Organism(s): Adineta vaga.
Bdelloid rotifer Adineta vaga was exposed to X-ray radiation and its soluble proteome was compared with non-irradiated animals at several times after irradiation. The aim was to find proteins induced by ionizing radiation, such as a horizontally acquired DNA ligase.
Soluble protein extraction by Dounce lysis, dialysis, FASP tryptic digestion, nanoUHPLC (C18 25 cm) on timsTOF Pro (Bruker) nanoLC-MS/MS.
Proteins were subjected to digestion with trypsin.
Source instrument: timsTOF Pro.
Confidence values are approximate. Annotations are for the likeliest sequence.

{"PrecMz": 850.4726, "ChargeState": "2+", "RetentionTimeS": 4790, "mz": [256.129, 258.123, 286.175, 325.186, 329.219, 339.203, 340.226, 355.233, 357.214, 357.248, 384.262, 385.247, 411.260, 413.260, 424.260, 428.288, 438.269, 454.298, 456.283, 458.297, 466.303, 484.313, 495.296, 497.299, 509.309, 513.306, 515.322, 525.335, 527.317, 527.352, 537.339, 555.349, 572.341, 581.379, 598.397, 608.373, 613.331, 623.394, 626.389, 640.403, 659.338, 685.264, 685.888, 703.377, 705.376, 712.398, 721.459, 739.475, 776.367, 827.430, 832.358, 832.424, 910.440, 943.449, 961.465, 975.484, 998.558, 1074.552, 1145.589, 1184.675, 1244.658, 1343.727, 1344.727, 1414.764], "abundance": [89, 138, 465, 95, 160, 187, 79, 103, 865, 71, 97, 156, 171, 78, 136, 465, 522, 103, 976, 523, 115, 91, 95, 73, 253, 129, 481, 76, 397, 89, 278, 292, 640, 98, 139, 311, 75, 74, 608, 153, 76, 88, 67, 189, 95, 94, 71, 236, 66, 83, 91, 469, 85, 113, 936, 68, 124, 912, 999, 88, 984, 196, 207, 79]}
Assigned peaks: 458.297 (y4), 515.322 (y5), 572.341 (y6), 703.377 (y7), 832.424 (y8), 961.465 (y9), 1074.552 (y10), 1145.589 (y11), 1244.658 (y12), 1343.727 (y13), 1414.764 (y14), 286.175 (b3), 357.214 (b4), 456.283 (b5), 555.349 (b6), 626.389 (b7), 739.475 (b8), 943.449 (y9-H2O), 339.203 (b4-H2O), 438.269 (b5-H2O), 537.339 (b6-H2O), 608.373 (b7-H2O), 721.459 (b8-H2O), 329.219 (a4), 428.288 (a5), 527.352 (a6), 598.397 (a7), 256.129 (internal GPT), 355.233 (internal LAAV), 1344.727 (y13 isotope)
Possible identities:
1) TLAAVVAIEEMGGPTIK (confidence 99%)
PTMs: none
Calculated monoisotopic mass: 1698.9226 Da
Explained intensity: 77%
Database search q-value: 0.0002
Measured neutral mass: 1698.931 Da
Specificity: one end was not made by the enzyme